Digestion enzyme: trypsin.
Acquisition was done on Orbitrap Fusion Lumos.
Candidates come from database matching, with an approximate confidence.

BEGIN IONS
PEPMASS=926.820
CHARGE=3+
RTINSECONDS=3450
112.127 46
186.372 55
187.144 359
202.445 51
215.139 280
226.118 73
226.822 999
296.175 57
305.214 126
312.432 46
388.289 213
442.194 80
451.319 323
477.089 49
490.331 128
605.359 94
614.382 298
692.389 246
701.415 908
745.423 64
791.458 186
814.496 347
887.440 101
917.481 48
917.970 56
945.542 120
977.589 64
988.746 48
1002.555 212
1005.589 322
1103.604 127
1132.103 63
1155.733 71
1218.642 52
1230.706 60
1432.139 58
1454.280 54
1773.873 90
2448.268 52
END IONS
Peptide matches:
* TIVSDGK(tmtpro)PQTDNDTGMISYK(tmtpro) [confident, 99%]
PTMs: a TMTpro tag on K7 and a TMTpro tag on K20 | Formula: C107[13C]14H198N26[15N]4O41S | Share of listed intensity explained: 68% | Cleavages seen: 12 of 19 | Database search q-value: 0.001 | Residues the ladder does not order: T1-I2, V3-D5, G6-K7, P8-Q9, T10-N12
Ion assignments: 187.144 -> a2, 215.139 -> b2, 226.118 -> int. PQ, 305.214 -> tag ion, 442.194 -> int. PQTD, 451.319 -> y1, 490.331 -> int. GK(tmtpro), 605.359 -> int. DGK(tmtpro), 614.382 -> y2, 692.389 -> int. SDGK(tmtpro), 701.415 -> y3, 814.496 -> y4, 887.440 -> y13++, 945.542 -> y5, 977.589 -> a7, 1002.555 -> y6, 1005.589 -> b7, 1103.604 -> y7, 1132.103 -> y15++, 1218.642 -> y8, 1230.706 -> b9, 1773.873 -> y13, 2448.268 -> y17-NH3